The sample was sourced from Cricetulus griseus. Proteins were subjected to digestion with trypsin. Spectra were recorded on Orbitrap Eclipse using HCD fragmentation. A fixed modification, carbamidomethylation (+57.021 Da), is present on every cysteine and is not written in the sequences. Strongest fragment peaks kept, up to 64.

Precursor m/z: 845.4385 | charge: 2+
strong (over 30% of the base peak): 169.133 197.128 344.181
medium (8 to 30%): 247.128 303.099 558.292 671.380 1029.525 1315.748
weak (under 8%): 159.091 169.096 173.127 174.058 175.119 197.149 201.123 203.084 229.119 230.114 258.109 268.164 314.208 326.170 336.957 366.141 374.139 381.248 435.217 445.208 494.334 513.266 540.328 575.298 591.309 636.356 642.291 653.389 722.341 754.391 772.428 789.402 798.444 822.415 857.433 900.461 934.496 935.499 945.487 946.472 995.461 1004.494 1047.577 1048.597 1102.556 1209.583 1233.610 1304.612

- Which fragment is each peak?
  y2 = 247.128, y3 = 344.181, b2 = 203.084, b4 = 445.208, b5 = 558.292, b6 = 671.380, b7 = 772.428, b9 = 1029.525, b11 = 1233.610, y2-18 = 229.119, y3-18 = 326.170, GIP internal = 268.164

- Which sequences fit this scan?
  MALELLTQEFGIPVE
P(correct): 99%
Close rivals: none

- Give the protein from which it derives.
  Alanine--tRNA ligase (Aars1, G3IG23), residues 117 to 131.

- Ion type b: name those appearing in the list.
  b2, b4, b5, b6, b7, b9 and b11.